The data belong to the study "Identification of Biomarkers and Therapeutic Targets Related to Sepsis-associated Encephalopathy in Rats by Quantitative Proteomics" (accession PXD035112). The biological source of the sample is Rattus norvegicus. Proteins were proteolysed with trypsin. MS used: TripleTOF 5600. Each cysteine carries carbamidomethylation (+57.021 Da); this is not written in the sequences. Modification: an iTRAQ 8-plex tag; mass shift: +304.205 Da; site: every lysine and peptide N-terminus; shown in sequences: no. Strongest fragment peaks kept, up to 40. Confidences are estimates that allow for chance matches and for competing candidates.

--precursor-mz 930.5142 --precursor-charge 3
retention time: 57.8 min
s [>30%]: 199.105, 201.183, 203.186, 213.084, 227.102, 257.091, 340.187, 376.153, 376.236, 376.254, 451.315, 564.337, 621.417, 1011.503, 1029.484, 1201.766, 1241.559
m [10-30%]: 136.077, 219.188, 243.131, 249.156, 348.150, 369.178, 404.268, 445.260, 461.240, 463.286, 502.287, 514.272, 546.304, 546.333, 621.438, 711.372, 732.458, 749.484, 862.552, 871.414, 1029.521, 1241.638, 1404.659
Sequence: ASTFCGTPDYIAPEILQGLK
Probability: 99%
Other candidates: n/a
Elemental formula: C112[13C]14H201N29[15N]2O37S | Calculated mass: 2788.4931 Da | Precursor error: +9.9 ppm | Intensity explained: 42% | Bond coverage: 12 of 19 | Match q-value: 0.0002 | From protein: Protein kinase C delta type (Prkcd, P09215) | Residues: 503-522 | Taxon: Rattus norvegicus | Precursor neutral mass: 2788.521 Da | Order not shown by the fragments: F4-C5, G6-T7, P8-D9, I11-A12, P13-I15, G18-L19
Annotation: y1 451.315, y3 621.417, y4 749.484, y5 862.552, y8 1201.766, b1 376.254, b2 463.286, b3 564.337, b5 871.414, b7 1029.484, b9 1241.559, b10 1404.659, y4-NH3 732.458, b7-H2O 1011.503, PEI internal 340.187, imm. Y 136.077